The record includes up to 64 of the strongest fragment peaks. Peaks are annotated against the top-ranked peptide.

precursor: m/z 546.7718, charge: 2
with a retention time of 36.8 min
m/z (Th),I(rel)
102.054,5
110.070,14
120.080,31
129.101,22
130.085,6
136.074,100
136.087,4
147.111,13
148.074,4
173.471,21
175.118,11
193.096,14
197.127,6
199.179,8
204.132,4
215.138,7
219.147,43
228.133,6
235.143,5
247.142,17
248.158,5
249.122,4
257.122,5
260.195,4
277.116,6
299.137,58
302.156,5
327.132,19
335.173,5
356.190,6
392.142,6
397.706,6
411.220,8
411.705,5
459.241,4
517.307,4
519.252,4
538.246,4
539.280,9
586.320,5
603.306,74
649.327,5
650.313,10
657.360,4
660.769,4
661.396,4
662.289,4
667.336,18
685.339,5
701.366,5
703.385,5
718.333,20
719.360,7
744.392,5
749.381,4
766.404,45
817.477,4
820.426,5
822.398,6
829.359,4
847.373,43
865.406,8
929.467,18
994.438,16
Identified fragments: 129.101 y1-H2O, 130.085 y1-NH3, 136.074 imm(Y), 147.111 y1, 248.158 y2, 299.137 a2, 327.132 b2, 356.190 VQQ internal, 411.220 y3, 519.252 YVQQ internal, 539.280 y4, 649.327 y5-H2O, 650.313 y5-NH3, 667.336 y5, 749.381 y6-NH3, 766.404 y6, 929.467 y7
Putative peptide: YYVQQYTK [0.99]
Mods: none; Share of listed intensity explained: 42%; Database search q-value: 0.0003; Residues the ladder does not order: none
Probably mixed in: VFEDPETTR (2+), giving 175.118 y1, 247.142 b2, 603.306 y5, 718.333 y6, 847.373 y7, 994.438 y8

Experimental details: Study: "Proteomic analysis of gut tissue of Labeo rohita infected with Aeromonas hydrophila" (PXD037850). organism=Labeo rohita. The sample: material: intestine tissue; treatment: vehicle (PBS injection); time: 48 hours post infection. The proteins were cleaved with trypsin. How were the spectra acquired? On Orbitrap Fusion, using HCD.